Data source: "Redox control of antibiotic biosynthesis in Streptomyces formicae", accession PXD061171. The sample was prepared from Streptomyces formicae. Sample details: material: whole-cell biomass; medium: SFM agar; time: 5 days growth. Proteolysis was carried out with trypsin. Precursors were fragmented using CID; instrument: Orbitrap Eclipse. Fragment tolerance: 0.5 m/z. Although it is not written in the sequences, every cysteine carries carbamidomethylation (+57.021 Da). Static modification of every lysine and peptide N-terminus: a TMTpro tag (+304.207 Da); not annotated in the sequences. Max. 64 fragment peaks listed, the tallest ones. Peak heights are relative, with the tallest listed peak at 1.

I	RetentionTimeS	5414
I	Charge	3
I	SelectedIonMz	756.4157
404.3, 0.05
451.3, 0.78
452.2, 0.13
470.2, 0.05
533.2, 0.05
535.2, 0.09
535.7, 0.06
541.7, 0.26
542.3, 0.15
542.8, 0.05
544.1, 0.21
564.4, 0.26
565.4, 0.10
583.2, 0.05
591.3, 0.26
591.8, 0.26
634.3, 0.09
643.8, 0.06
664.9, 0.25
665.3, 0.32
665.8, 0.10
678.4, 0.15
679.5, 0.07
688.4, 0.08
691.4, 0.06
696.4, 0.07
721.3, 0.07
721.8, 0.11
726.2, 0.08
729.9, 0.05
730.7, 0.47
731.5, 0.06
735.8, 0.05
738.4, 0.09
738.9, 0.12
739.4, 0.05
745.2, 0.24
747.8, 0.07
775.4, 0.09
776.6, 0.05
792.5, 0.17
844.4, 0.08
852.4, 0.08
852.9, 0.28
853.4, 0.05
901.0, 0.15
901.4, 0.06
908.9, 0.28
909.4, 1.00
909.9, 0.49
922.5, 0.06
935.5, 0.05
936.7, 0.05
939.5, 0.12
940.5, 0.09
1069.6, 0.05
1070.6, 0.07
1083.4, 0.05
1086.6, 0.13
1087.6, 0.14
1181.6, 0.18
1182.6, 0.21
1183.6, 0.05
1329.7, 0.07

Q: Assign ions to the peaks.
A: 451.3 [y1 +K]; 564.4 [y2 +L]; 678.4 [y3 +N]; 792.5 [y4 +N]; 939.5 [y5 +F]; 470.2 [y5(2+)]; 1086.6 [y6 +F]; 544.1 [y6(2+)]; 404.3 [b1 +V]; 935.5 [b6]; 541.7 [b7(2+) +F]; 1181.6 [b8 +V]; 591.3 [b8(2+)]; 665.3 [b9(2+) +F]; 738.4 [b10(2+) +F]; 852.9 [b12(2+) +NN]; 909.4 [b13(2+) +L]; 775.4 [y4-17]; 922.5 [y5-17]; 1069.6 [y6-17]; 452.2 [y1+i]; 565.4 [y2+i]; 679.5 [y3+i]; 776.6 [y4-17+i]; 940.5 [y5+i]

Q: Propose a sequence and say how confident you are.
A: VSSDQNFVFFNNLK [99%]

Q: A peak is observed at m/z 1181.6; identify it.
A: For m/z 1181.6, the assignment is b8: the first 8 residues (VSSDQNFV), charge 1+.

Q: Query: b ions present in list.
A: b1, b6, b7, b8, b9, b10, b12 and b13.